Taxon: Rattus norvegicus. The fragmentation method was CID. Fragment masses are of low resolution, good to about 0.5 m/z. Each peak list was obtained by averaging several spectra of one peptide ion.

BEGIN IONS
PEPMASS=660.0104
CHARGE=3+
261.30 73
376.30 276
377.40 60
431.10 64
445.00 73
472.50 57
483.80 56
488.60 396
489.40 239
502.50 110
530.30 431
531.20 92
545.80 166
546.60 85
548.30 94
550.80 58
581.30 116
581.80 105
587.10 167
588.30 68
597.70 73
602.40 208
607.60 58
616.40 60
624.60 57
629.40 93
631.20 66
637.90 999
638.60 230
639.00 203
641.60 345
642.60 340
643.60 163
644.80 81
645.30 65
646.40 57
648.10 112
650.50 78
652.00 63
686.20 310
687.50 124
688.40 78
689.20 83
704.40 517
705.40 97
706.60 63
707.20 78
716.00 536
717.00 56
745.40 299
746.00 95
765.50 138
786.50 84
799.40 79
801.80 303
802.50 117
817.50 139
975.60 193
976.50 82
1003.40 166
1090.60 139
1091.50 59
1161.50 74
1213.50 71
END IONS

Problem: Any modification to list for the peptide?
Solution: No, nothing to report.

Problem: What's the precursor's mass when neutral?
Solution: By the relation M = (m/z − 1.00728) × 3, M is 1977.009 Da.

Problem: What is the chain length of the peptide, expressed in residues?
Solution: The peptide has 18 residues.

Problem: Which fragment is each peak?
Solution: 261.30 is y2 +NK | 376.30 is y3 +D | 602.40 is y5 +IL | 765.50 is y6 +Y | 975.60 is y8 +PL | 488.60 is y8 2+ | 1090.60 is y9 +D | 545.80 is y9 2+ | 581.30 is y10 2+ +A | 637.90 is y11 2+ +I | 687.50 is y12 2+ +V | 716.00 is y13 2+ +G | 548.30 is b5 | 704.40 is b7 +GV | 817.50 is b8 +I | 445.00 is b9 2+ +A | 1003.40 is b10 +D | 502.50 is b10 2+ | 550.80 is b11 2+ +P | 607.60 is b12 2+ +L | 689.20 is b13 2+ +Y | 745.40 is b14 2+ +I | 801.80 is b15 2+ +L | 530.30 is b5-H2O | 799.40 is b8-H2O | 377.40 is y3 isotope | 531.20 is b5-H2O isotope | 705.40 is b7 isotope | 976.50 is y8 isotope | 1091.50 is y9 isotope

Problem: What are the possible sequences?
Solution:
* EGFDVGVIADPLYILDNK (prob. 0.99)

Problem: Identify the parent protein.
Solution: Long-chain fatty acid transport protein 5 (Slc27a5, Q9ES38), residues 651 to 668.

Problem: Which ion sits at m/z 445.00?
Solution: The peak at m/z 445.00 is b9 2+: the first 9 residues (EGFDVGVIA), charge 2+.

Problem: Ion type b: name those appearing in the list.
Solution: b5, b7, b8, b9, b10, b11, b12, b13, b14 and b15.

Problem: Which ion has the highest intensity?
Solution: The signal at m/z 637.90 is annotated y11 2+: the last 11 residues (IADPLYILDNK), charge 2+.